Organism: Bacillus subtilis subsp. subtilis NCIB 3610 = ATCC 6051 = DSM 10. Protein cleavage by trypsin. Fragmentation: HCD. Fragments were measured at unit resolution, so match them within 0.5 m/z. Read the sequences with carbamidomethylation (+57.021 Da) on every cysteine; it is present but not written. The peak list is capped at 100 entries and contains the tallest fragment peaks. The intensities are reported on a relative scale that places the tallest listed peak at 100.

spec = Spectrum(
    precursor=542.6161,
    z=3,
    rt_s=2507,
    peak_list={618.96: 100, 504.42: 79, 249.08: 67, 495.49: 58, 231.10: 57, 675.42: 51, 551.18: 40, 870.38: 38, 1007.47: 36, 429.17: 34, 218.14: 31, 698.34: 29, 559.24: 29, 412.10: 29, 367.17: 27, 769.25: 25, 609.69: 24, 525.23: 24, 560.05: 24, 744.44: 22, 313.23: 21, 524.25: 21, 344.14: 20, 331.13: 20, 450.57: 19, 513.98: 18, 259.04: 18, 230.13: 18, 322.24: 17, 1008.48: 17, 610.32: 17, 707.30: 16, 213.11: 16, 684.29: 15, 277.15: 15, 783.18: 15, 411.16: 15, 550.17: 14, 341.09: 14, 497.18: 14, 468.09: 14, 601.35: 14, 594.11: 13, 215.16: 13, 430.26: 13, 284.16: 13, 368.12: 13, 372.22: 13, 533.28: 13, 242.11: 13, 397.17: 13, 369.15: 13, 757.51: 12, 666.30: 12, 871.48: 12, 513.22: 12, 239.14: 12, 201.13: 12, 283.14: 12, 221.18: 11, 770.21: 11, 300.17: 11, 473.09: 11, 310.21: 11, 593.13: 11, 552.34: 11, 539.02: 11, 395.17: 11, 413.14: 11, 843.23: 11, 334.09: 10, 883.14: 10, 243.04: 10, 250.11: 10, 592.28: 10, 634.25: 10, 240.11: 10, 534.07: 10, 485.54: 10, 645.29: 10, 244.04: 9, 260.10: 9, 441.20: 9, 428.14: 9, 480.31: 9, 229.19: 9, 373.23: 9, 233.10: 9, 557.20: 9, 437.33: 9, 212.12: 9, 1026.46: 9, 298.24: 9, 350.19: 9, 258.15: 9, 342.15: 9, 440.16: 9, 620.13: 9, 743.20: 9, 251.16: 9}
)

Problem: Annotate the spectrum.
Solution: 218.14 (y_2), 331.13 (y_3), 551.18 (y_5), 698.34 (y_6), 769.25 (y_7), 870.38 (y_8), 1007.47 (y_9), 504.42 (y_9^2), 618.96 (y_11^2), 675.42 (y_12^2), 429.17 (b_7^2), 259.04 (b_2-18), 249.08 (a_2), 552.34 (y_5 isotope), 770.21 (y_7 isotope), 871.48 (y_8 isotope), 1008.48 (y_9 isotope)

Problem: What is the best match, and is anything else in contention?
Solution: EFITQHTAFGYLAK
Posterior probability: 99%

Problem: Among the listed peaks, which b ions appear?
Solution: b7.

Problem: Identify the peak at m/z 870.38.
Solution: The ion y_8 gives the peak at m/z 870.38; it corresponds to the last 8 residues (TAFGYLAK), charge 1+.